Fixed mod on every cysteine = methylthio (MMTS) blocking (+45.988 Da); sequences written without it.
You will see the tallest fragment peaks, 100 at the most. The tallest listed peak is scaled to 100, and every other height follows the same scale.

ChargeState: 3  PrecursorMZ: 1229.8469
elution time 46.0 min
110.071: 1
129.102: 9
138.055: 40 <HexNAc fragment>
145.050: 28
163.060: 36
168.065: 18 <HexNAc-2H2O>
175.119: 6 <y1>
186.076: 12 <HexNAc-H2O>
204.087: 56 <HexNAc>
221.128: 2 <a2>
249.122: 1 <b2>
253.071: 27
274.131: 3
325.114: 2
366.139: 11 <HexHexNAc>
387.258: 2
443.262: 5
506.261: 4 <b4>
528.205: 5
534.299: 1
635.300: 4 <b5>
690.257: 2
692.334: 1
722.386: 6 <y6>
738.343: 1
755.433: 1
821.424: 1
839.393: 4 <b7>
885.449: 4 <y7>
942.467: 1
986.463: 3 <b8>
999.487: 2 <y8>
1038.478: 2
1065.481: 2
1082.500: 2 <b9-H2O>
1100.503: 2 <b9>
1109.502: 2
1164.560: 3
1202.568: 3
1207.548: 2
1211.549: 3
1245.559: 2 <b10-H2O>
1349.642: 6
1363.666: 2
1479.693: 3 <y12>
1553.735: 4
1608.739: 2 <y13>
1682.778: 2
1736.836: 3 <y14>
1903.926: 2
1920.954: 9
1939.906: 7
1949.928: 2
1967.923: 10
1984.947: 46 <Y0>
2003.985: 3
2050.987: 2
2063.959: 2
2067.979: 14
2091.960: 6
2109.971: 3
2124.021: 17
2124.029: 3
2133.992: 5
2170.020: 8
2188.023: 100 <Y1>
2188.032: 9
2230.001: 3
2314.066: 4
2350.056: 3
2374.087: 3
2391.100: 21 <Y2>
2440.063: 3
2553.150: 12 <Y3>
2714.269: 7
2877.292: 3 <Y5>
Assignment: TFKEEGFFN[+1702.5813]YSTM[+15.9949]LVR (0.90)
Modified residues: an N-glycan of composition HexNAc2Hex8 on N9 and oxidation on M13 | Chemical formula: C155H239N23O77S | Share of listed intensity explained: 57% | Backbone bonds with an ion: 9 of 15 | Neutral mass: 3686.519 Da | Order taken from the database: T1-F2, G6-F7, S11-V15

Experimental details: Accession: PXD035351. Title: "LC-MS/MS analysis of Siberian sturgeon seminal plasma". In terms of species, the sample is from Acipenser baerii. Recorded for this sample: material: seminal plasma; treatment: LH-RH injection. The sample was digested using trypsin. MS/MS acquired on Orbitrap Exploris 480.